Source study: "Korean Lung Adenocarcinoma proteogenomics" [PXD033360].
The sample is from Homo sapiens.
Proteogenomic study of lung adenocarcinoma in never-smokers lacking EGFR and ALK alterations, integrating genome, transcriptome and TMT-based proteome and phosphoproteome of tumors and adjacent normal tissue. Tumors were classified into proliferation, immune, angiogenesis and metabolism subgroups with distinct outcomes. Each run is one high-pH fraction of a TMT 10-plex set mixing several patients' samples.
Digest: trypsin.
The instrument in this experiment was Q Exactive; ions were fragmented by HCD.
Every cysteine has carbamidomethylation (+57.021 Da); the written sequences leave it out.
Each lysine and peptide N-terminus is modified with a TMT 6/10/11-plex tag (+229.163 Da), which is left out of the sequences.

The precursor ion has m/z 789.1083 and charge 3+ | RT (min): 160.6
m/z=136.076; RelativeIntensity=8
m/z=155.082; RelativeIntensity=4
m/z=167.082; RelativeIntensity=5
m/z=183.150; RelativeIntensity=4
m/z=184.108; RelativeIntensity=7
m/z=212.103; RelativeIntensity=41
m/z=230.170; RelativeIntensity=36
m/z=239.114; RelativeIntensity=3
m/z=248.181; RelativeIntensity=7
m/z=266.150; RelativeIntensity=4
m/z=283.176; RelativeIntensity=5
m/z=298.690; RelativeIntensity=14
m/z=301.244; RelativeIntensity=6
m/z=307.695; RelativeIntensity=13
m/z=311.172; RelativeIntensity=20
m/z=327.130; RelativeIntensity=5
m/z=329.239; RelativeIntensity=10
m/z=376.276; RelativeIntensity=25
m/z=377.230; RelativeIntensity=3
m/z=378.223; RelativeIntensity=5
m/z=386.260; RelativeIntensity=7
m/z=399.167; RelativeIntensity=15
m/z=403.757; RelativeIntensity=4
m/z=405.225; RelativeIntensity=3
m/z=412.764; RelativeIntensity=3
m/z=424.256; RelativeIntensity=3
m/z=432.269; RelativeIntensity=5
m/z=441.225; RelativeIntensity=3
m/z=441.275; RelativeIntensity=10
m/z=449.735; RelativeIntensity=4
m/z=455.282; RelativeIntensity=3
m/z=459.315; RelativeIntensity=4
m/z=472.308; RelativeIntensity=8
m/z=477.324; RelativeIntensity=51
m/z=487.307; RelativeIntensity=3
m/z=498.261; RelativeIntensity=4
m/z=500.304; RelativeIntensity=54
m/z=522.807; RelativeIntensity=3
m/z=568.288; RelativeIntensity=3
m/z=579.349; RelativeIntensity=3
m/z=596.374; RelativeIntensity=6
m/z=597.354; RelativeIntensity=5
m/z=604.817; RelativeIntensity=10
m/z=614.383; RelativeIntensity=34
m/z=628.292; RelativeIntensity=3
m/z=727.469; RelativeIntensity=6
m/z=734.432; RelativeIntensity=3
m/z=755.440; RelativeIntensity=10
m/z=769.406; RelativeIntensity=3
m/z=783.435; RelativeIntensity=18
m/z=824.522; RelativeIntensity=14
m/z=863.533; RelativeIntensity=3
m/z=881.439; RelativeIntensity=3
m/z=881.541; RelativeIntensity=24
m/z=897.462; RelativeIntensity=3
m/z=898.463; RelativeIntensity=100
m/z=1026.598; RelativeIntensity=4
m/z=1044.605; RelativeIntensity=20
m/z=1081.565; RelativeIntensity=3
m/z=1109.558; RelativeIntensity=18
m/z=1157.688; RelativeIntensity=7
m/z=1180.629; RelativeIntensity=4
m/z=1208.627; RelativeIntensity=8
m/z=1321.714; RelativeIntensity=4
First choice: VGNPWDPNVLYGPLHTK
Probability: 99%
Precursor mass error: +1.5 ppm | Explained intensity: 90% | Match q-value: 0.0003 | Protein match: Alpha-aminoadipic semialdehyde dehydrogenase (ALDH7A1, P49419) | Position in protein: 359-375 | Neutral mass: 2364.303 Da
Fragment matches:
ion	m/z
b6	898.463
b3	500.304
y2	477.324
int(NP)	212.103
cleaved tag	230.170
y3	614.383
y1	376.276
y6	881.541
int(PNV)	311.172
y7	1044.605
b8	1109.558
b5	783.435
int(PWD)	399.167
y5	824.522
y3-H2O++	298.690
y3++	307.695
a5	755.440
b1	329.239
y6++	441.275
b9	1208.627
a3	472.308
imm. Y	136.076
b2	386.260
y8	1157.688
int(NP-CO)	184.108
y3-H2O	596.374
a1	301.244
y4	727.469
b4	597.354
int(DPN)	327.130
y6-H2O++	432.269
int(GP)	155.082
a9	1180.629
b10	1321.714
y7-H2O	1026.598
y5-H2O++	403.757
y2-H2O	459.315
y8++	579.349
y7++	522.807
y5++	412.764
y6-H2O	863.533
b6-NH3	881.439
a8	1081.565
int(PNVL)	424.256
y11++	734.432
int(GPLH)	405.225
int(HT)	239.114